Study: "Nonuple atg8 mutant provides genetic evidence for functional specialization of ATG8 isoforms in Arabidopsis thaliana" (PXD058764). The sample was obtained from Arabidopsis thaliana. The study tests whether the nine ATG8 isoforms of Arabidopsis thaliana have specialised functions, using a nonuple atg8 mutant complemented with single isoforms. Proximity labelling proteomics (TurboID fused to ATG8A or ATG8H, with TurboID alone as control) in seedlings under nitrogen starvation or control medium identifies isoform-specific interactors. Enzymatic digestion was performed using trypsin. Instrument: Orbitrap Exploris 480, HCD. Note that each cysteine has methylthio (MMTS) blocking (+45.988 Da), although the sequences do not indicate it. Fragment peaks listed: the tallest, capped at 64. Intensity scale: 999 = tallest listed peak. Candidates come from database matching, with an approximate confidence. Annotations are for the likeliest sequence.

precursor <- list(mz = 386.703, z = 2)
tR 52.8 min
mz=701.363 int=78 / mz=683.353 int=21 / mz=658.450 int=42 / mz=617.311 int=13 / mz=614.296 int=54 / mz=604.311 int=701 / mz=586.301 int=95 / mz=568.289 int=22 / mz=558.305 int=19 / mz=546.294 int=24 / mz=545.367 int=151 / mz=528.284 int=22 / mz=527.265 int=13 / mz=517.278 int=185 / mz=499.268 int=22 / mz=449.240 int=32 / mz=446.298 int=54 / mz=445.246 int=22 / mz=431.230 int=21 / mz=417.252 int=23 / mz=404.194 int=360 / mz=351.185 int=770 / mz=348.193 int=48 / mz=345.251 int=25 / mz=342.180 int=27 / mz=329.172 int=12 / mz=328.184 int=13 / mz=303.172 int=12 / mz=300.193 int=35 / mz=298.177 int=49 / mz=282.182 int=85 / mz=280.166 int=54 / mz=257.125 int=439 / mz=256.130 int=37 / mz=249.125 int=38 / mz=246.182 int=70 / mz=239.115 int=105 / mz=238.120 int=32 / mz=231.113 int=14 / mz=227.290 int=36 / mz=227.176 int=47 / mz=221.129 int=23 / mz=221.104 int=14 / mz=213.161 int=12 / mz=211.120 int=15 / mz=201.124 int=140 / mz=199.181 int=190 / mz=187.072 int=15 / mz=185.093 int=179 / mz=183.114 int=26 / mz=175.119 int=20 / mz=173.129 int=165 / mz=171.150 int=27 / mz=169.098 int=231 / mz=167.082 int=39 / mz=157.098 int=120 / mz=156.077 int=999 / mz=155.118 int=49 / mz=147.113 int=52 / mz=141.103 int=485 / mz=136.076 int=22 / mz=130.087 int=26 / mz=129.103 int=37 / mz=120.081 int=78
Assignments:
imm F: 120.081
a_2: 141.103
y_1: 156.077
int PS-CO: 157.098
int PS-H2O: 167.082
b_2: 169.098
int SI-CO: 173.129
int SI-H2O: 183.114
int PS: 185.093
int SI: 201.124
int FT-CO: 221.129
int FT-H2O: 231.113
b_3-H2O: 238.120
y_2-H2O: 239.115
int FT: 249.125
b_3: 256.130
y_2: 257.125
int PSI-H2O: 280.166
int PSI: 298.177
y_6-H2O++: 342.180
int SIF: 348.193
y_6++: 351.185
y_3: 404.194
int PSIF: 445.246
int SIFT: 449.240
y_4-H2O: 499.268
y_4: 517.278
int PSIFT: 546.294
y_5-H2O: 586.301
y_5: 604.311
y_6-H2O: 683.353
y_6: 701.363
Leading candidate: APSIFTH - very high, 99%
Mods: none
Explained intensity: 82%
Bonds covered: 6 of 6
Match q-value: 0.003
From protein: Small ribosomal subunit protein eS1z (RPS3AA, Q9CAV0)
Protein positions: 34-40
Neutral mass: 771.391 Da
Termini: one end was not made by the enzyme
Order taken from the database: none